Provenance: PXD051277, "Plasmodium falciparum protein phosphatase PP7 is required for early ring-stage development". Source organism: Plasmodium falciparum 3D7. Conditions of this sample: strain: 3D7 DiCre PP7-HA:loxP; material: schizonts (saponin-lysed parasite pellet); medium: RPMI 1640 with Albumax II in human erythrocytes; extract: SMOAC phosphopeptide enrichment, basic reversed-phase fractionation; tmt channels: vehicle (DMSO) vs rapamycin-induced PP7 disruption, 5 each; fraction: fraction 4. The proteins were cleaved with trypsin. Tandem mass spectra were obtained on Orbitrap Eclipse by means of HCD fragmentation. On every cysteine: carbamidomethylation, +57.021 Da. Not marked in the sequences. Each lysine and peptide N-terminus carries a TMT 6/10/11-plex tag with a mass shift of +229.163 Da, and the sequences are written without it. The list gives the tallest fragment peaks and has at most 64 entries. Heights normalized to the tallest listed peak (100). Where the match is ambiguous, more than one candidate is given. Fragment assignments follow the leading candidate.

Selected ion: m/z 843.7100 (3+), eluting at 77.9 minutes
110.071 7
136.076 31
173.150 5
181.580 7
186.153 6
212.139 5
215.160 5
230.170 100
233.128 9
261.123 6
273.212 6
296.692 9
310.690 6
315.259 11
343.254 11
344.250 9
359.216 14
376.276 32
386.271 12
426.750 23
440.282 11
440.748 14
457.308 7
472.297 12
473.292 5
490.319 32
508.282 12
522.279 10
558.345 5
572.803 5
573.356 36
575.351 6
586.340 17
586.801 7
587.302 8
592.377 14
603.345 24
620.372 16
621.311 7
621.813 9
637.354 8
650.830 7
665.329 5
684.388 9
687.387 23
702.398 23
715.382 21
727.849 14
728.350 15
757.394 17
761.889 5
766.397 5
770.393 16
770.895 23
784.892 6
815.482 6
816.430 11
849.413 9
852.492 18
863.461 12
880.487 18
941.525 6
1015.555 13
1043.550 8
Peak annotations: 136.076: Imm-Y; 230.170: cleaved tag; 310.690: b(3)^2; 359.216: b(4)^2; 376.276: y(1); 386.271: b(1); 440.282: b(2)-17; 440.748: b(5)^2; 457.308: b(2); 473.292: y(2)-17; 490.319: y(2); 522.279: b(6)^2; 573.356: y(3)-64; 586.801: b(7)^2; 587.302: b(7)^2 iso1; 592.377: a(3); 603.345: b(3)-17; 620.372: b(3); 621.311: b(8)-98^2; 621.813: b(8)-98^2 iso1; 637.354: y(3); 702.398: y(4)-64; 766.397: y(4); 815.482: y(5)-64; 852.492: a(5); 863.461: b(5)-17; 880.487: b(5); 1015.555: a(6); 1043.550: b(6)
Proposed peptides:
- RAYPYYES(+79.97)S(+79.97)GSLEM(+15.99)NK, weak
- RAYPYYES(+79.97)SGS(+79.97)LEM(+15.99)NK, weak
Organism: Plasmodium falciparum
Neutral mass: 2528.108 Da